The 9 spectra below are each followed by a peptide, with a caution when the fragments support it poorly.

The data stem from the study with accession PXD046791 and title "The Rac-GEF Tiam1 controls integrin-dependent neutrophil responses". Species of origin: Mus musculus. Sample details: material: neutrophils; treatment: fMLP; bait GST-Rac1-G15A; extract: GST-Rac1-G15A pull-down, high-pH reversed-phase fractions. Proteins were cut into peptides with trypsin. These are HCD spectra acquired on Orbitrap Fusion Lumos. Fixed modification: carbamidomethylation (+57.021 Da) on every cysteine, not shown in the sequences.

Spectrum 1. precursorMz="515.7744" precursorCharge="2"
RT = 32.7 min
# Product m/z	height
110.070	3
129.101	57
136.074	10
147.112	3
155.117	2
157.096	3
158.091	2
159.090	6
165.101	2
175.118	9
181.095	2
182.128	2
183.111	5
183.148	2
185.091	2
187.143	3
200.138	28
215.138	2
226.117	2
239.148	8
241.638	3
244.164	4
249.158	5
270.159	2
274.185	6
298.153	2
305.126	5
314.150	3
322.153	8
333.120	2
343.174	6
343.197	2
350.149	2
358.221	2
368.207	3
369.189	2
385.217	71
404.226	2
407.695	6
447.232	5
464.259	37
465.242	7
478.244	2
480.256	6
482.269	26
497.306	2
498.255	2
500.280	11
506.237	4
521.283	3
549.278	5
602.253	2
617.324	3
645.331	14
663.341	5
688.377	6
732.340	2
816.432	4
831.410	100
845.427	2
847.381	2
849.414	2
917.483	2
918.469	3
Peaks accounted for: [(136.074, "immonium Y"), (158.091, "y1-NH3"), (159.090, "immonium W"), (175.118, "y1"), (182.128, "b2-H2O"), (183.111, "b2-NH3"), (200.138, "b2"), (241.638, "y4++"), (274.185, "y2"), (322.153, "int(WY-CO)"), (350.149, "int(WY)"), (358.221, "a3"), (368.207, "b3-H2O"), (369.189, "b3-NH3"), (385.217, "y3"), (407.695, "y6-NH3++"), (464.259, "y4-H2O"), (465.242, "y4-NH3"), (478.244, "int(KWY)"), (480.256, "y7++"), (482.269, "y4"), (521.283, "a4"), (549.278, "b4"), (645.331, "y5"), (831.410, "y6")]
Peptide: AKWYPE[Dehydrated]VR
Probability correct: 0.85

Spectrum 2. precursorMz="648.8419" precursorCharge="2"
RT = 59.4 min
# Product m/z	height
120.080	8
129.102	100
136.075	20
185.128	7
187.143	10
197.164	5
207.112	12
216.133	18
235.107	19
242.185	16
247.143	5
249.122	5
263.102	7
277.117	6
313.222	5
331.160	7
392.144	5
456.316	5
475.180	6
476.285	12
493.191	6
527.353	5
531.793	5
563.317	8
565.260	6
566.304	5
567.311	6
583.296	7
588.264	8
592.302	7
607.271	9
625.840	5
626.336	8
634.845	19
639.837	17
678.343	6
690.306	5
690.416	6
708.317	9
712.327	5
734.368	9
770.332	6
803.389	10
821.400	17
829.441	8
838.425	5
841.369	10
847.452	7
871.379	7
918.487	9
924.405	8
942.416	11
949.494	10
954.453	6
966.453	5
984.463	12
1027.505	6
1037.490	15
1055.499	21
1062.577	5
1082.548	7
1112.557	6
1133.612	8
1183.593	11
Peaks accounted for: no ion series assigned
Peptide: no reliable match

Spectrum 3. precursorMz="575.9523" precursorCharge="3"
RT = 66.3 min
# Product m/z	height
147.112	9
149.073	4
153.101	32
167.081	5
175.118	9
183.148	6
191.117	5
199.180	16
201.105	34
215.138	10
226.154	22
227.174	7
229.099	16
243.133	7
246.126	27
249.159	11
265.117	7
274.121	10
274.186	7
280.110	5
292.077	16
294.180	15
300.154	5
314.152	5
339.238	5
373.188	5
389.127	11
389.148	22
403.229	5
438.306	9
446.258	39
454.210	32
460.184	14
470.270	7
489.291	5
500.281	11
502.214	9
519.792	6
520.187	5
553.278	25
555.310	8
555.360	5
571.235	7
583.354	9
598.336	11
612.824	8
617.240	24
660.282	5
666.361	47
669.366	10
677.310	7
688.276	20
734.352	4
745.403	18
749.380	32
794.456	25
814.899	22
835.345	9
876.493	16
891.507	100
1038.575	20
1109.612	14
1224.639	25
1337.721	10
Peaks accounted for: [(147.112, "y1"), (201.105, "a2"), (226.154, "int(PK)"), (229.099, "b2"), (246.126, "int(CL-CO)"), (274.121, "int(CL)"), (292.077, "int(MC)"), (294.180, "y2"), (300.154, "int(LDA)"), (339.238, "int(PKL)"), (373.188, "int(LVC)"), (389.127, "b3"), (389.148, "int(CLD)"), (438.306, "int(PKLV)"), (446.258, "y7++"), (454.210, "y3"), (460.184, "int(CLDA)"), (502.214, "b4"), (519.792, "y8++"), (520.187, "int(MCLD)"), (553.278, "y4"), (555.310, "y9++"), (598.336, "int(PKLVC)"), (612.824, "y10++"), (617.240, "b5"), (660.282, "a6"), (666.361, "y5"), (669.366, "y11++"), (688.276, "b6"), (745.403, "int(PKLVCF)"), (749.380, "y12++"), (794.456, "y6"), (814.899, "y13++"), (835.345, "b7"), (891.507, "y7"), (1038.575, "y8"), (1109.612, "y9"), (1224.639, "y10"), (1337.721, "y11")]
Peptide: PMCLDAFPKLVCFK
Probability correct: 0.99
Peptide ends: one end was not made by the enzyme

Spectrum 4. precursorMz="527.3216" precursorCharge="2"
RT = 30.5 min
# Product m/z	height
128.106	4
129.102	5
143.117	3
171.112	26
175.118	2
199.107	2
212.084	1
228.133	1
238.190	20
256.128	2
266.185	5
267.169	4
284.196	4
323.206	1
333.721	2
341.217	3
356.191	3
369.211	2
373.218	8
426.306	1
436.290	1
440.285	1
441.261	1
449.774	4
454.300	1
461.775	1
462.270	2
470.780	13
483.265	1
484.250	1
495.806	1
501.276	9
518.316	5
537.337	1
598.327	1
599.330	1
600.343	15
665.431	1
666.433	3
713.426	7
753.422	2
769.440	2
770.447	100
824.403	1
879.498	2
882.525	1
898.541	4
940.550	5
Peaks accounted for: [(128.106, "a1"), (143.117, "int(GL-CO)"), (171.112, "int(GL)"), (175.118, "y1"), (199.107, "int(PT)"), (228.133, "int(VQ)"), (266.185, "b2-H2O"), (267.169, "b2-NH3"), (284.196, "b2"), (323.206, "b3-H2O"), (341.217, "b3"), (356.191, "y3-NH3"), (373.218, "y3"), (426.306, "a4"), (436.290, "b4-H2O"), (441.261, "y8-NH3++"), (449.774, "y8++"), (454.300, "b4"), (483.265, "y4-H2O"), (484.250, "y4-NH3"), (501.276, "y4"), (518.316, "parent-H2O++"), (600.343, "y5"), (713.426, "y6"), (753.422, "y7-NH3"), (770.447, "y7"), (898.541, "y8")]
Peptide: [Acetyl]-IKGLVQPTR
Probability correct: 0.50
Other contenders: IK[Acetyl]GLVQPTR (0.35)
These differ only in where the modification sits.

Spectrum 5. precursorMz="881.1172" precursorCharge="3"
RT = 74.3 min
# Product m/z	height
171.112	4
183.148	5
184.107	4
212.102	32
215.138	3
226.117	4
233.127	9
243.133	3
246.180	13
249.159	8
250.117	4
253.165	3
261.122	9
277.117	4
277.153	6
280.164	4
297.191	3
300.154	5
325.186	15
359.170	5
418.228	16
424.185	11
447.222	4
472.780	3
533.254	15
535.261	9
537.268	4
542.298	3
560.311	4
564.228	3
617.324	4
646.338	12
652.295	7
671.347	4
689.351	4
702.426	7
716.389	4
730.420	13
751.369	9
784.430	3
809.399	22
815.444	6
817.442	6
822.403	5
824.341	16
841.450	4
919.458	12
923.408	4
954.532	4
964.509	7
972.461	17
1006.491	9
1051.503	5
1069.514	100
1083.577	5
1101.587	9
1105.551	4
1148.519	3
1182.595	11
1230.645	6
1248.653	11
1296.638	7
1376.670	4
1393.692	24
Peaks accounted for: [(171.112, "int(LG)"), (184.107, "int(PN-CO)"), (212.102, "int(PN)"), (215.138, "int(EL-CO)"), (226.117, "b2-NH3"), (233.127, "int(PY-CO)"), (243.133, "int(EL)"), (246.180, "y2"), (249.159, "int(YI-CO)"), (261.122, "int(PY)"), (277.117, "int(FE)"), (277.153, "int(YI)"), (300.154, "int(ELG)"), (325.186, "int(PNL)"), (359.170, "int(FPN)"), (418.228, "y4"), (424.185, "int(PYY)"), (447.222, "int(K[Acetyl]FE)"), (533.254, "y5"), (535.261, "y9++"), (537.268, "int(LPYY)"), (560.311, "b4"), (646.338, "y6"), (652.295, "int(PYYID)"), (671.347, "b5-H2O"), (689.351, "b5"), (784.430, "b6-H2O"), (809.399, "y7"), (841.450, "b7-H2O"), (954.532, "b8-H2O"), (972.461, "y8"), (1051.503, "y9-H2O"), (1069.514, "y9"), (1083.577, "b9-H2O"), (1101.587, "b9"), (1182.595, "y10"), (1230.645, "b10-H2O"), (1248.653, "b10"), (1296.638, "y11"), (1376.670, "y12-NH3"), (1393.692, "y12")]
Peptide: NKK[Acetyl]FELGLEFPNLPYYIDGDVK
Probability correct: 0.80
Other contenders: NK[Acetyl]KFELGLEFPNLPYYIDGDVK (0.10)
These differ only in where the modification sits.

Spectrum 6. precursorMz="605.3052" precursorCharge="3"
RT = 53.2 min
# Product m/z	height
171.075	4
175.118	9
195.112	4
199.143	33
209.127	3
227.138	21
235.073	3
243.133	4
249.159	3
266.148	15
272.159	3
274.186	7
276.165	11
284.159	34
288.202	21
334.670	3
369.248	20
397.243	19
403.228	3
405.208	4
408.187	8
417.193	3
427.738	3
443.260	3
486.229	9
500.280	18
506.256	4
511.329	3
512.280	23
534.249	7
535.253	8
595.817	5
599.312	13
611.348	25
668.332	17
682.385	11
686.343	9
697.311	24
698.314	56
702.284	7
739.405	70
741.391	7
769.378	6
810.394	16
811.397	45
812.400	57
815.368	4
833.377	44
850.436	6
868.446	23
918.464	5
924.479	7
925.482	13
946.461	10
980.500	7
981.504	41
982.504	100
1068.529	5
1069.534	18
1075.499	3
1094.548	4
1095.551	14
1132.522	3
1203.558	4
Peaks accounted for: no ion series assigned
Peptide: unassigned

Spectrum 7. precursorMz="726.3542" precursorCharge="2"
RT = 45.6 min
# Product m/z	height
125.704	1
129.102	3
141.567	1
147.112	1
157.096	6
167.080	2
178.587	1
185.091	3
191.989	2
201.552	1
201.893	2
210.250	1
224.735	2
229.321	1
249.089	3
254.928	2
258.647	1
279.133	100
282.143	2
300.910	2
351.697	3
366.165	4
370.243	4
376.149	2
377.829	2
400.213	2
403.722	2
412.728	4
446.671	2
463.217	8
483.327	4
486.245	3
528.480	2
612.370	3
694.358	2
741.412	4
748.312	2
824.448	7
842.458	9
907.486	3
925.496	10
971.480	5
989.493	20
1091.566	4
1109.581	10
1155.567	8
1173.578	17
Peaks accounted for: [(157.096, "int(PS-CO)"), (167.080, "int(PS-H2O)"), (185.091, "int(PS)"), (249.089, "int(TM[Oxidation])"), (279.133, "y2"), (282.143, "int(PSP)"), (366.165, "y3"), (370.243, "b3"), (412.728, "b7-H2O++"), (463.217, "y4"), (483.327, "b4"), (486.245, "b8-H2O++"), (612.370, "b5"), (694.358, "parent-CH4SO++"), (741.412, "b6"), (824.448, "b7-H2O"), (842.458, "b7"), (925.496, "b8-CH4SO"), (971.480, "b8-H2O"), (989.493, "b8"), (1109.581, "b10-CH4SO"), (1155.567, "b10-H2O"), (1173.578, "b10")]
Peptide: KLQLEETM[Oxidation]PSPY
Probability correct: 0.99
Peptide ends: one end was not made by the enzyme

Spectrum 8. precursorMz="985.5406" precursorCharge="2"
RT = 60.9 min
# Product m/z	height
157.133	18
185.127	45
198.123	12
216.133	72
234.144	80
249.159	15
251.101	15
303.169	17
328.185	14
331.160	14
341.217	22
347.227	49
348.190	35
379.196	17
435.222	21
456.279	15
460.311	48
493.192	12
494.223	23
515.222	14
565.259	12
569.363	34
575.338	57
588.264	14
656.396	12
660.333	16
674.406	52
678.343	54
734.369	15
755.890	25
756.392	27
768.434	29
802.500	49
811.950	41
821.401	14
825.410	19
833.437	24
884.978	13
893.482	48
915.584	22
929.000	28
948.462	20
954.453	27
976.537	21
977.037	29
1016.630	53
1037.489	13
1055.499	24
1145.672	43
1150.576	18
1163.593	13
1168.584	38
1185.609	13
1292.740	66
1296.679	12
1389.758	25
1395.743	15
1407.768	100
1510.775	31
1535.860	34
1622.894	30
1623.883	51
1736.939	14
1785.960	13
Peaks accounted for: [(157.133, "a2"), (185.127, "b2"), (216.133, "y2-H2O"), (234.144, "y2"), (251.101, "int(YS)"), (328.185, "int(VDL)"), (331.160, "int(SKD)"), (347.227, "y3"), (348.190, "b3"), (379.196, "int(YSK)"), (435.222, "b4"), (456.279, "int(LKVD)"), (460.311, "y4"), (493.192, "int(DFET)"), (494.223, "int(YSKD)"), (575.338, "y5"), (656.396, "y6-H2O"), (660.333, "b6-H2O"), (674.406, "y6"), (678.343, "b6"), (755.890, "b13++"), (756.392, "b13++ 13C"), (768.434, "y13++"), (802.500, "y7"), (811.950, "y14++"), (825.410, "b7"), (893.482, "y15++"), (915.584, "y8"), (929.000, "y16++"), (954.453, "b8"), (976.537, "parent-H2O++"), (977.037, "parent-NH3++"), (1016.630, "y9"), (1037.489, "b9-H2O"), (1055.499, "b9"), (1145.672, "y10"), (1150.576, "b10-H2O"), (1168.584, "b10"), (1292.740, "y11"), (1296.679, "b11"), (1389.758, "y12-H2O"), (1395.743, "b12"), (1407.768, "y12"), (1510.775, "b13"), (1535.860, "y13"), (1622.894, "y14"), (1736.939, "b15"), (1785.960, "y15")]
Peptide: IAYSKDFETLKVDLLSK
Probability correct: 0.75

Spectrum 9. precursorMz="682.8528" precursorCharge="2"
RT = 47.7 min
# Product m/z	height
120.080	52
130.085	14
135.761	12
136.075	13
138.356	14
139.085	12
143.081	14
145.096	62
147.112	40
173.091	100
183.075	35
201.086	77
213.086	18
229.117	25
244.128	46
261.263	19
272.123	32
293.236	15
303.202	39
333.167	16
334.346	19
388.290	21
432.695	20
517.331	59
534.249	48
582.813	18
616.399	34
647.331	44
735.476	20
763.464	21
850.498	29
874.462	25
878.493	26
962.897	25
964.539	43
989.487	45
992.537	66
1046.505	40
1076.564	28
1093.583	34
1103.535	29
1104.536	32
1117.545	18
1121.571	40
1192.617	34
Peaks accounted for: [(120.080, "immonium F"), (130.085, "y1-NH3"), (143.081, "int(AA)"), (145.096, "a2"), (147.112, "y1"), (173.091, "b2"), (183.075, "int(AE-H2O)"), (201.086, "int(AE)"), (244.128, "b3"), (272.123, "int(AAE)"), (303.202, "y2"), (517.331, "y4"), (616.399, "y5"), (763.464, "y6"), (878.493, "y7"), (992.537, "y8"), (1121.571, "y9"), (1192.617, "y10")]
Peptide: TAAENDFVTLK[Formyl]K
Probability correct: 0.80
Other contenders: TAAENDFVT[Formyl]LKK (0.05)
These differ only in where the modification sits.